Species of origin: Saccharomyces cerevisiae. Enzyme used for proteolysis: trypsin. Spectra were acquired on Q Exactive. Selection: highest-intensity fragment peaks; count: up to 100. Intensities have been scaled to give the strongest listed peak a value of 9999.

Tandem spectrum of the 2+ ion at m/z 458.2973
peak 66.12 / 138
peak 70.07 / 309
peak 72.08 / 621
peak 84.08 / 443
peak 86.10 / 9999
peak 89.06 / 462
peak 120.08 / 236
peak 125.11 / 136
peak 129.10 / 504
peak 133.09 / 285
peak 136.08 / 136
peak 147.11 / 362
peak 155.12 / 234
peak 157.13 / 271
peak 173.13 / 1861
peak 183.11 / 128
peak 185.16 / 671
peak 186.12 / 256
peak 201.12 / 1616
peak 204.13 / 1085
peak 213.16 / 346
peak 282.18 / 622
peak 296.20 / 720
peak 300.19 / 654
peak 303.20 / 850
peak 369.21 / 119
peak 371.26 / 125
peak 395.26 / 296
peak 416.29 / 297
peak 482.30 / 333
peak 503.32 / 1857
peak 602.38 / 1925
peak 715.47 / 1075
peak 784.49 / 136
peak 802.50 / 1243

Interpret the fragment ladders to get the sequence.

From precursor m/z 458.2973 and charge 2+, the neutral mass comes to 914.580 Da.

Start at 19.018 (water plus a proton) and follow the y series from the C-terminus:
y1 147.11: +128.09 = K
y2 204.13: +57.02 = G
y3 303.20: +99.07 = V
y4 416.29: +113.09 = L/I
y5 503.32: +87.03 = S
y6 602.38: +99.06 = V
y7 715.47: +113.09 = L/I
y8 802.50: +87.03 = S
From: last y ion; to: whole peptide (MH+); difference: 113.09 = L/I

Matched to LSIVSLVGK, 914.580 Da calc. The steps do not tell L from I, so the letters chosen there are not shown by the ladders.

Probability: 99%
Peak identities: 72.08 is Imm-V | 84.08 is Imm-K-NH3 | 86.10 is Imm-L/I | 129.10 is y(1)-H2O | 147.11 is y(1) | 173.13 is a(2) | 183.11 is b(2)-H2O | 185.16 is int IV-CO | 186.12 is y(2)-H2O | 201.12 is b(2) | 204.13 is y(2) | 213.16 is int IV | 282.18 is int SIV-H2O | 296.20 is b(3)-H2O | 300.19 is int SIV | 303.20 is y(3) | 395.26 is b(4)-H2O | 416.29 is y(4) | 482.30 is b(5)-H2O | 503.32 is y(5) | 602.38 is y(6) | 715.47 is y(7) | 784.49 is y(8)-H2O | 802.50 is y(8)